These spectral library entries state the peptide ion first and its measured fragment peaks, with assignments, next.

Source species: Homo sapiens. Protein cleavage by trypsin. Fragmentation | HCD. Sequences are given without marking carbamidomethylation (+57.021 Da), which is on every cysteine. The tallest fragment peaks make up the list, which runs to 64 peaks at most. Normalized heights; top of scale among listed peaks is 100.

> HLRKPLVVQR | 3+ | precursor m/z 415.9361
pico 110.072 intens. 68.8 (imm(H))
pico 116.071 intens. 12.3
pico 129.053 intens. 3.6
pico 129.103 intens. 13.6
pico 130.086 intens. 9.4
pico 136.076 intens. 7.1
pico 143.082 intens. 15.6
pico 147.113 intens. 13.4
pico 161.093 intens. 50.0
pico 171.077 intens. 10.5
pico 175.120 intens. 18.5 (y1)
pico 183.150 intens. 10.4 (int(PL-28))
pico 189.088 intens. 31.6
pico 199.059 intens. 12.4
pico 211.144 intens. 8.8 (int(PL))
pico 223.156 intens. 17.9 (a2)
pico 239.090 intens. 3.6
pico 239.163 intens. 12.0
pico 246.183 intens. 15.1
pico 251.150 intens. 14.4 (b2)
pico 268.177 intens. 14.1 (b4(2+))
pico 286.151 intens. 4.0 (y2-17)
pico 303.177 intens. 12.6 (y2)
pico 307.699 intens. 4.3 (y5(2+))
pico 308.973 intens. 13.8
pico 310.213 intens. 8.5 (int(PLV))
pico 313.698 intens. 11.0
pico 316.704 intens. 8.4 (b5(2+))
pico 348.210 intens. 24.4
pico 350.735 intens. 8.1
pico 356.232 intens. 4.0 (y6(2+))
pico 359.249 intens. 26.7
pico 368.204 intens. 4.1
pico 373.246 intens. 28.8 (b6(2+))
pico 385.725 intens. 16.0
pico 397.246 intens. 3.7
pico 398.287 intens. 3.8 (int(LRK))
pico 398.733 intens. 17.1
pico 399.228 intens. 9.1
pico 400.271 intens. 3.8
pico 402.248 intens. 45.3 (y3)
pico 407.254 intens. 3.7 (b3)
pico 408.783 intens. 17.6
pico 410.261 intens. 20.0 (p-17(3+))
pico 410.596 intens. 21.0 (p-17(3+) isotope)
pico 422.782 intens. 24.7 (b7(2+))
pico 456.320 intens. 41.8
pico 472.315 intens. 8.8 (b8(2+))
pico 495.342 intens. 4.1 (int(LRKP))
pico 498.334 intens. 28.7 (y8(2+))
pico 501.317 intens. 59.7 (y4)
pico 535.348 intens. 11.5 (b4)
pico 543.354 intens. 24.9
pico 546.359 intens. 4.2 (y9-17(2+))
pico 554.871 intens. 85.1 (y9(2+))
pico 608.427 intens. 9.5
pico 614.402 intens. 12.9 (y5)
pico 644.400 intens. 100.0
pico 678.387 intens. 8.1
pico 695.408 intens. 10.0
pico 707.496 intens. 8.8
pico 711.452 intens. 22.1 (y6)
pico 731.434 intens. 49.4
pico 839.552 intens. 7.6 (y7)
Match probability: 0.99

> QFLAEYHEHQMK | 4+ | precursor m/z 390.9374
pico 110.072 intens. 59.7 (imm(H))
pico 120.081 intens. 100.0 (imm(F))
pico 129.102 intens. 34.9 (y1-18)
pico 130.086 intens. 26.9 (y1-17)
pico 136.076 intens. 54.3 (imm(Y))
pico 147.113 intens. 31.5 (y1)
pico 155.081 intens. 9.0
pico 157.134 intens. 15.4 (int(LA-28))
pico 173.092 intens. 26.6 (int(AE-28))
pico 185.128 intens. 7.6 (int(LA))
pico 186.091 intens. 20.5
pico 201.086 intens. 15.4 (int(AE))
pico 221.103 intens. 7.9
pico 230.128 intens. 49.3
pico 231.112 intens. 90.2
pico 233.165 intens. 8.9
pico 249.099 intens. 16.4 (int(HE-18))
pico 258.123 intens. 52.2 (b2-18)
pico 265.118 intens. 9.4
pico 266.123 intens. 15.9 (int(HQ))
pico 267.108 intens. 16.8 (int(HE))
pico 273.135 intens. 8.8 (int(YH-28))
pico 278.153 intens. 27.4 (y2)
pico 284.103 intens. 9.0
pico 301.129 intens. 30.4 (int(YH))
pico 348.148 intens. 7.8
pico 362.161 intens. 7.2
pico 370.845 intens. 9.4
pico 371.208 intens. 49.8 (b3-18)
pico 377.159 intens. 9.4 (int(EHQ-18))
pico 386.155 intens. 13.0
pico 386.684 intens. 8.0 (p-17(4+))
pico 388.205 intens. 15.9
pico 389.182 intens. 22.1 (y3-17)
pico 395.167 intens. 13.2 (int(EHQ))
pico 396.677 intens. 8.2 (y6-17(2+))
pico 403.663 intens. 7.6
pico 404.164 intens. 9.4
pico 405.190 intens. 55.4 (y6(2+))
pico 406.199 intens. 9.8
pico 412.160 intens. 11.8 (int(EYH-18))
pico 430.171 intens. 16.9 (int(EYH))
pico 442.244 intens. 33.4 (b4-18)
pico 448.189 intens. 7.6
pico 448.689 intens. 7.9
pico 478.208 intens. 7.4 (y7-17(2+))
pico 486.721 intens. 46.8 (y7(2+))
pico 532.225 intens. 7.0 (int(HEHQ))
pico 534.224 intens. 7.0
pico 541.205 intens. 8.9
pico 542.239 intens. 33.1 (y8-18(2+))
pico 543.274 intens. 28.7 (y4)
pico 551.242 intens. 21.5 (y8(2+))
pico 569.254 intens. 8.1 (b9-18(2+))
pico 571.288 intens. 15.5 (b5-18)
pico 586.760 intens. 44.2 (y9(2+))
pico 587.263 intens. 48.9 (y9(2+) isotope)
pico 630.252 intens. 8.6
pico 672.313 intens. 36.8 (y5)
pico 695.290 intens. 7.9
pico 767.309 intens. 7.3
pico 806.316 intens. 7.8
pico 809.373 intens. 16.6 (y6)
pico 972.436 intens. 7.0 (y7)
Match probability: 0.99

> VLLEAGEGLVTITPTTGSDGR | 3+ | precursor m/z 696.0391
pico 171.113 intens. 4.7 (int(GL))
pico 183.113 intens. 2.5
pico 185.165 intens. 17.3 (a2)
pico 187.144 intens. 6.8 (int(TI-28))
pico 199.107 intens. 4.6 (int(TP))
pico 213.160 intens. 23.4 (b2)
pico 215.139 intens. 8.6 (int(TI))
pico 227.175 intens. 2.1 (int(LL))
pico 232.140 intens. 17.6 (y2)
pico 243.134 intens. 5.7 (int(LE))
pico 244.092 intens. 2.2 (int(GEG))
pico 282.145 intens. 2.5
pico 300.159 intens. 2.1
pico 314.170 intens. 3.1 (int(LEA))
pico 316.186 intens. 3.8 (int(TIT))
pico 326.243 intens. 5.3 (b3)
pico 377.676 intens. 4.1
pico 386.679 intens. 2.2 (y8-18(2+))
pico 395.687 intens. 20.6 (y8(2+))
pico 413.238 intens. 2.1 (int(TITP))
pico 428.204 intens. 2.1
pico 434.202 intens. 2.1 (y4)
pico 446.211 intens. 8.7 (y9(2+))
pico 455.286 intens. 4.1 (b4)
pico 464.957 intens. 4.6
pico 491.220 intens. 11.3 (y5)
pico 511.247 intens. 2.2
pico 526.324 intens. 2.5 (b5)
pico 527.274 intens. 2.5
pico 532.802 intens. 6.1
pico 557.247 intens. 2.2
pico 592.267 intens. 16.5 (y6)
pico 610.318 intens. 2.4
pico 628.323 intens. 2.2
pico 656.324 intens. 3.3
pico 670.337 intens. 3.1
pico 687.925 intens. 8.1
pico 693.315 intens. 13.1 (y7)
pico 694.302 intens. 2.8
pico 697.919 intens. 3.1
pico 712.388 intens. 3.8 (b7)
pico 751.394 intens. 2.8 (b8-18)
pico 769.409 intens. 11.8 (b8)
pico 772.352 intens. 6.7 (y8-18)
pico 790.367 intens. 100.0 (y8)
pico 842.464 intens. 2.6
pico 847.389 intens. 6.2
pico 848.382 intens. 2.2
pico 852.440 intens. 4.7
pico 854.492 intens. 2.9 (a9)
pico 864.480 intens. 2.9 (b9-18)
pico 870.453 intens. 2.5
pico 873.404 intens. 3.3 (y9-18)
pico 882.492 intens. 16.3 (b9)
pico 891.415 intens. 45.2 (y9)
pico 942.355 intens. 2.2
pico 965.530 intens. 3.2
pico 981.560 intens. 5.1 (b10)
pico 1004.500 intens. 9.1 (y10)
pico 1064.599 intens. 9.5 (b11-18)
pico 1082.604 intens. 4.0 (b11)
pico 1087.523 intens. 2.7
pico 1105.547 intens. 12.3 (y11)
pico 1204.624 intens. 3.6 (y12)
Match probability: 0.99

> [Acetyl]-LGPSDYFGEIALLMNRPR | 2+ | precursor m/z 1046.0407
pico 120.081 intens. 3.4 (imm(F))
pico 129.102 intens. 9.8
pico 136.076 intens. 5.3 (imm(Y))
pico 175.119 intens. 8.0 (y1)
pico 242.113 intens. 2.8 (int(GPS))
pico 272.172 intens. 18.3 (y2)
pico 300.118 intens. 6.1 (int(PSD))
pico 339.129 intens. 8.8
pico 357.140 intens. 20.4 (int(GPSD))
pico 428.270 intens. 3.3 (y3)
pico 492.207 intens. 5.4
pico 494.224 intens. 5.8 (b5-18)
pico 512.235 intens. 11.2 (b5)
pico 520.201 intens. 4.2
pico 525.291 intens. 6.0 (y4-17)
pico 542.324 intens. 12.9 (y4)
pico 635.359 intens. 3.8 (y11(2+))
pico 656.329 intens. 9.9 (y5-17)
pico 667.278 intens. 3.4
pico 673.360 intens. 4.7 (y5)
pico 675.290 intens. 6.7 (b6)
pico 676.303 intens. 4.8
pico 708.890 intens. 4.0 (y12(2+))
pico 744.411 intens. 3.2
pico 769.417 intens. 11.1 (y6-17)
pico 786.448 intens. 4.5 (y6)
pico 787.425 intens. 2.9
pico 790.424 intens. 89.9 (y13(2+))
pico 790.925 intens. 100.0 (y13(2+) isotope)
pico 822.364 intens. 3.4 (b7)
pico 839.434 intens. 3.4 (y14-17(2+))
pico 847.943 intens. 3.8 (y14(2+))
pico 853.331 intens. 6.3
pico 882.505 intens. 7.3 (y7-17)
pico 883.495 intens. 3.3
pico 899.518 intens. 3.9 (y7)
pico 939.974 intens. 6.4 (y16(2+))
pico 953.535 intens. 13.5 (y8-17)
pico 959.983 intens. 3.7 (y17-17(2+))
pico 968.489 intens. 13.0 (y17(2+))
pico 970.554 intens. 5.7 (y8)
pico 1008.440 intens. 2.9 (b9)
pico 1025.025 intens. 6.0
pico 1028.531 intens. 3.4
pico 1037.030 intens. 15.4 (p-18(2+))
pico 1037.533 intens. 23.7 (p-17(2+))
pico 1048.021 intens. 3.7
pico 1066.623 intens. 6.0 (y9-17)
pico 1083.646 intens. 5.4 (y9)
pico 1177.585 intens. 2.9
pico 1195.652 intens. 3.4 (y10-17)
pico 1252.697 intens. 10.5 (y11-17)
pico 1253.672 intens. 10.1
pico 1269.714 intens. 6.8 (y11)
pico 1305.654 intens. 2.9 (b12)
pico 1399.748 intens. 7.8 (y12-17)
pico 1416.767 intens. 3.5 (y12)
pico 1417.775 intens. 3.6 (y12 isotope)
pico 1418.754 intens. 3.3
pico 1563.803 intens. 4.0
pico 1819.909 intens. 3.0 (b16)
pico 1820.880 intens. 5.1
pico 1934.968 intens. 3.4
pico 1936.996 intens. 2.9
Match probability: 0.99